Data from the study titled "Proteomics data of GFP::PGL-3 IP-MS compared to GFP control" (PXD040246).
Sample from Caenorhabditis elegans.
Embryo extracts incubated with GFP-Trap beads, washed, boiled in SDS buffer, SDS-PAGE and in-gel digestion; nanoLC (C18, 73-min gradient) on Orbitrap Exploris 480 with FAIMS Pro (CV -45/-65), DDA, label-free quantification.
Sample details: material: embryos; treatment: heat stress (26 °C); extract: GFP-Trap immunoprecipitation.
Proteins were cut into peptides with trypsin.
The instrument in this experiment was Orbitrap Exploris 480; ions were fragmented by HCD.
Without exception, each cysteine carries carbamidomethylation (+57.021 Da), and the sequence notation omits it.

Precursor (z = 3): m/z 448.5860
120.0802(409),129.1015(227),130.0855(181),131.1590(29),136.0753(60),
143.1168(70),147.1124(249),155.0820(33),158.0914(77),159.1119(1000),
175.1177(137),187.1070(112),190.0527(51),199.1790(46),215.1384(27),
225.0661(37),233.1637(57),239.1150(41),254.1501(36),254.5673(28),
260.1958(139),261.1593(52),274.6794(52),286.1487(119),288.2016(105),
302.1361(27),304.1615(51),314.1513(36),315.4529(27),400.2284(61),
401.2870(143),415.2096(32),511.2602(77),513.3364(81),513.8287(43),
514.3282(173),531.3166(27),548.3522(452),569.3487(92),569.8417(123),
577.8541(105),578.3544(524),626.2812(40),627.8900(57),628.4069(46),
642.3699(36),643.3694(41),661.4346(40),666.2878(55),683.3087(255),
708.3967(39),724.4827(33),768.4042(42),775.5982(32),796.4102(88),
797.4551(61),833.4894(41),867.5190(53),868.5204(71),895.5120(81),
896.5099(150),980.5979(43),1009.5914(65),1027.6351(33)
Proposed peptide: REPQDGIFLIR
Conf.: high, 99%
Formula: C60H98N18O17
Precursor mass error: +0.3 ppm
Intensity explained: 29%
Peak annotations: 548.3522 is y4 | 120.0802 is imm F | 683.3087 is b6 | 401.2870 is y3 | 175.1177 is y1 | 286.1487 is b2 | 288.2016 is y2 | 158.0914 is y1-NH3 | 511.2602 is b4 | 666.2878 is b6-NH3 | 274.6794 is y4 2+ | 833.4894 is y7 | 626.2812 is b5 | 661.4346 is y5